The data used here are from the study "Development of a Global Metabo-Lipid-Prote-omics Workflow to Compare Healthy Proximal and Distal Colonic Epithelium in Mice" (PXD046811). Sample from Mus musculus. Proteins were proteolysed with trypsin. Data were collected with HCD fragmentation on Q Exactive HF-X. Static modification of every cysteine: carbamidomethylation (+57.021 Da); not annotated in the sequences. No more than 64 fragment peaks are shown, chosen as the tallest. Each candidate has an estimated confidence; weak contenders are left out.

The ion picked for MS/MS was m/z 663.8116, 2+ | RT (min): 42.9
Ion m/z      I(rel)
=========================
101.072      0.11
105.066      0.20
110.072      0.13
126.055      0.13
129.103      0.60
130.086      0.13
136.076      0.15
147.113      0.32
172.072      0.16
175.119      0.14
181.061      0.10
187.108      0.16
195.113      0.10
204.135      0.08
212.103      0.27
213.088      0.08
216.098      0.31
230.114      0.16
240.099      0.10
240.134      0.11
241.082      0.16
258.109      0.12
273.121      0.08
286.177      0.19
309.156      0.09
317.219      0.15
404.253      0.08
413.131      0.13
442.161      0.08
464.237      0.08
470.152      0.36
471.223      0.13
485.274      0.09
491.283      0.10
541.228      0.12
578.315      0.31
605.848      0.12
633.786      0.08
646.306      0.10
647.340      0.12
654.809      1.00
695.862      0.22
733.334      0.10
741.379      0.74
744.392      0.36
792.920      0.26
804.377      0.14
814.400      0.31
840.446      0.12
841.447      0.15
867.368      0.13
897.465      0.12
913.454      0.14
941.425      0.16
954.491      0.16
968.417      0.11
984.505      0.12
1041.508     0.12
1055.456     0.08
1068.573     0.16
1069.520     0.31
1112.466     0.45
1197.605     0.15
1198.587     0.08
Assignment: QEDGGVYSSSGLK - 0.99
Modified residues: none; Elemental formula: C55H87N15O23; Precursor mass error: -1.0 ppm; Bond coverage: 10 of 12; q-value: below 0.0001; Protein match: Tyrosine-protein kinase Fer (Fer, P70451); Location: 709-721; Neutral mass: 1325.609 Da
Explained peaks: {"precursor-H2O++": 654.809, "y7": 741.379, "y1-H2O": 129.103, "b5-NH3": 470.152, "y1": 147.113, "y6": 578.315, "y11": 1069.520, "a2": 230.114, "y10": 954.491, "b2-NH3": 241.082, "imm Y": 136.076, "y3": 317.219, "y1-NH3": 130.086, "b4-NH3": 413.131, "b2": 258.109, "y8": 840.446, "y9": 897.465, "a1": 101.072, "b2-H2O": 240.099, "y5": 491.283, "y4": 404.253}